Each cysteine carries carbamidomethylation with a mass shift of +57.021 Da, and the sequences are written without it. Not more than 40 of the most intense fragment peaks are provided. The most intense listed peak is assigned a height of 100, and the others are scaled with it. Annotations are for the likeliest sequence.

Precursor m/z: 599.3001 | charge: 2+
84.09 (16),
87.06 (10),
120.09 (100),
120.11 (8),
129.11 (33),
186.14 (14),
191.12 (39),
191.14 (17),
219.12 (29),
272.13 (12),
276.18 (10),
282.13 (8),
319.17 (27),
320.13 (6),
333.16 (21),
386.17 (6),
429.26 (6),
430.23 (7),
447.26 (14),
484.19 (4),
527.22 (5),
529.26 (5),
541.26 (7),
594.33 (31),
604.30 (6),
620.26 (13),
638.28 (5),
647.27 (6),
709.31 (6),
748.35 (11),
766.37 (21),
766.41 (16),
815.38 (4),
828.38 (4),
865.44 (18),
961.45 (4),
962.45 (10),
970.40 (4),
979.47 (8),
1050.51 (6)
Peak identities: 594.33 [y5] | 766.37 [y7] | 333.16 [b3] | 865.44 [y8] | 447.26 [y4] | 748.35 [y7-H2O] | 962.45 [y9-NH3] | 979.47 [y9] | 430.23 [y4-NH3] | 1050.51 [y10]
Sequence: FANVGDFKGDK - 0.99
Monoisotopic mass: 1196.5826 Da
Error: +2.6 ppm
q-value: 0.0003
Measured neutral mass: 1196.586 Da

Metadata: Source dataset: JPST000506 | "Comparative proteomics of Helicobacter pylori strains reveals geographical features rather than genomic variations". The sample: organism: Helicobacter pylori. The digesting enzyme was trypsin.